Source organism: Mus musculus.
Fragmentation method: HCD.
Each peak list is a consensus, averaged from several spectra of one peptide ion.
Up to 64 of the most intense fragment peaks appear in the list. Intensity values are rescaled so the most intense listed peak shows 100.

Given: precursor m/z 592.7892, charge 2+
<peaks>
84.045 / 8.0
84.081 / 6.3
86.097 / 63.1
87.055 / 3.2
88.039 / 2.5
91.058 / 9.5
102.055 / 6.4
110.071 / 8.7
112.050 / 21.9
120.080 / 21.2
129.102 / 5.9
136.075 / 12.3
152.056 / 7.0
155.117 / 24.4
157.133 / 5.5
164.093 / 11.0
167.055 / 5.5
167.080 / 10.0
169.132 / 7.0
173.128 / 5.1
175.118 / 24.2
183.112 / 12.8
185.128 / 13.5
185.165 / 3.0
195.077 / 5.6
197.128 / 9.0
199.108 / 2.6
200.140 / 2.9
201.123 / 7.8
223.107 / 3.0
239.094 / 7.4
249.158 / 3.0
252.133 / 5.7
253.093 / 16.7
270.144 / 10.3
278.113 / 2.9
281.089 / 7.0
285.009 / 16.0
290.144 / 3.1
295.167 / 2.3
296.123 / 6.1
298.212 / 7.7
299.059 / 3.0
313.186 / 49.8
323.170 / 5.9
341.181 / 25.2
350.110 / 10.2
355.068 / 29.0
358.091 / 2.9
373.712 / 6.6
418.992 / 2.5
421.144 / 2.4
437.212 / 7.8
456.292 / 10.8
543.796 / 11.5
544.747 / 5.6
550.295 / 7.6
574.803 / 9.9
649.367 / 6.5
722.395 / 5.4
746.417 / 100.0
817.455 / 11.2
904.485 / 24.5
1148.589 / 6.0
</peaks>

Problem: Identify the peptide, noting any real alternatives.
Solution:
1. S[Phospho]ISAPVIFDR (0.99)

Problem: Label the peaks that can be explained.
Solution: 746.417 is y(6), 86.097 is imm L/I, 341.181 is b(4)-H3PO4, 904.485 is y(8), 175.118 is y(1), 120.080 is imm F, 253.093 is a(2), 183.112 is b(2)-H3PO4, 543.796 is p-H3PO4^2+, 817.455 is y(7), 270.144 is b(3)-H3PO4, 350.110 is b(3)-H2O, 197.128 is internal PV, 437.212 is y(3), 201.123 is internal IS, 550.295 is y(4), 281.089 is b(2), 169.132 is internal PV-CO, 373.712 is y(6)^2+, 649.367 is y(5), 173.128 is internal IS-CO, 290.144 is y(2), 88.039 is imm D, 421.144 is b(4)-H2O

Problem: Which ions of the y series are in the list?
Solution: y1, y2, y3, y4, y5, y6, y7 and y8.

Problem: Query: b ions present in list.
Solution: b2.

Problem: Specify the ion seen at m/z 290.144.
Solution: m/z 290.144: y(2), the last 2 residues (DR), charge 1+.